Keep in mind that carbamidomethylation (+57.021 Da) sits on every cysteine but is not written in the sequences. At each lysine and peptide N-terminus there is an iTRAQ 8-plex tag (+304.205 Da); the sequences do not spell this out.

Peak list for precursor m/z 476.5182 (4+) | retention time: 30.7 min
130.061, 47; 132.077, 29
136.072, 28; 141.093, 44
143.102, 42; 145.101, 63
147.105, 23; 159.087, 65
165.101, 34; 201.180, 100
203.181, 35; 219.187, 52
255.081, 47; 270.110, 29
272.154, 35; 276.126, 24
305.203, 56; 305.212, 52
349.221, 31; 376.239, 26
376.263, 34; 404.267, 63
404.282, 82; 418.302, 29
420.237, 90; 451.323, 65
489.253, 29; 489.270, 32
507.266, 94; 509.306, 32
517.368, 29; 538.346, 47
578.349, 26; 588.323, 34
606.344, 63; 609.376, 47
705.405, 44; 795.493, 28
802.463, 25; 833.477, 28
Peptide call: DSVVAGFQWASK (confidence 0.99)
Modified residues: only the fixed ones | Elemental formula: C73[13C]14H135N21[15N]2O24 | Calculated mass: 1902.0461 Da | Mass error: -1.2 ppm | Matched intensity: 38% | Bond coverage: 8 of 11 | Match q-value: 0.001
Peak labels: y3^2+ 305.203 | intact tag 305.212 | b1 420.237 | y1 451.323 | b2-H2O 489.253 | b2 507.266 | y2 538.346 | a3 578.349 | b3-H2O 588.323 | b3 606.344 | y3 609.376 | b4 705.405 | b6 833.477

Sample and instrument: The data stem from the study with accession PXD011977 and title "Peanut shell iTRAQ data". The sample analysed here came from Arachis hypogaea. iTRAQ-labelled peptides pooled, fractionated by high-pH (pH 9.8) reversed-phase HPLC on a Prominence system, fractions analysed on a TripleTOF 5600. Sample conditions: run type: fraction series; material: shell; extract: high-pH reversed-phase peptide fraction; itraq channels: mixed treatment conditions. The proteins were cleaved with trypsin. Note that the instrument was TripleTOF 5600.